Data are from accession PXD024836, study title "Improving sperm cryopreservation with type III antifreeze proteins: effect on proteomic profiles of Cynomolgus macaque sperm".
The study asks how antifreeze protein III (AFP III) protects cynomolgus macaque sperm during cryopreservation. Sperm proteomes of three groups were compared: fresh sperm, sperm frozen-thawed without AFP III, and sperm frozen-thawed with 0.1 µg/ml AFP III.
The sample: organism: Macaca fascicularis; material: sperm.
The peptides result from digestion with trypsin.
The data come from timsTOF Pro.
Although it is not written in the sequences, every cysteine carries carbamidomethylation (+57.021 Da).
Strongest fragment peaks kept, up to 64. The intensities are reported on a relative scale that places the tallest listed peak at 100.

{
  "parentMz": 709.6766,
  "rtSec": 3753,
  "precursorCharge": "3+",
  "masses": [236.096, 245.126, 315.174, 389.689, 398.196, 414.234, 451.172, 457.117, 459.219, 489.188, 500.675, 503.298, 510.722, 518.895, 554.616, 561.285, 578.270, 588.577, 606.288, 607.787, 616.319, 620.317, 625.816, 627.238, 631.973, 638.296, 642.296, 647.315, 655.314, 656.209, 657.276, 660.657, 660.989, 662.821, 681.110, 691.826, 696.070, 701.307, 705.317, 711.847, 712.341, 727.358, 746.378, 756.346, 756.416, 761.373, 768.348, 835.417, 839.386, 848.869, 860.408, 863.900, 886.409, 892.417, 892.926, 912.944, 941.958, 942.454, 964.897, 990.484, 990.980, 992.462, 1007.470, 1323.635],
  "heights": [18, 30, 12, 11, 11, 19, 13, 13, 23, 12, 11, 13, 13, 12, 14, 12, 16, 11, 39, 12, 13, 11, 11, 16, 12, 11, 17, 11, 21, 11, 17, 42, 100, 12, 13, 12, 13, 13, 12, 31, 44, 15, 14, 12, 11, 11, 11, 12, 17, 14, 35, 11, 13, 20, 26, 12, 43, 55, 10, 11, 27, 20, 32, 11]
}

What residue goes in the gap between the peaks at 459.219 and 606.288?
Between the peaks lies a gap of 147.069, matching phenylalanine (F), for which the residue mass is 147.068.

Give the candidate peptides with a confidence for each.
1. FPVDFVTADKFDENAQVGK (very high, 99%)

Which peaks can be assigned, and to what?
mz,ion
942.454,y17^2 13C
941.958,y17^2
660.657,y18^3
606.288,b5
860.408,y8
1007.470,y9
711.847,y13^2
245.126,b2
990.980,b18^2
892.926,y16^2 13C
459.219,b4
892.417,y16^2
992.462,b9
414.234,y4-NH3
727.358,y7-H2O
756.346,b13^2
691.826,b12^2
761.373,y14^2
990.484,y18^2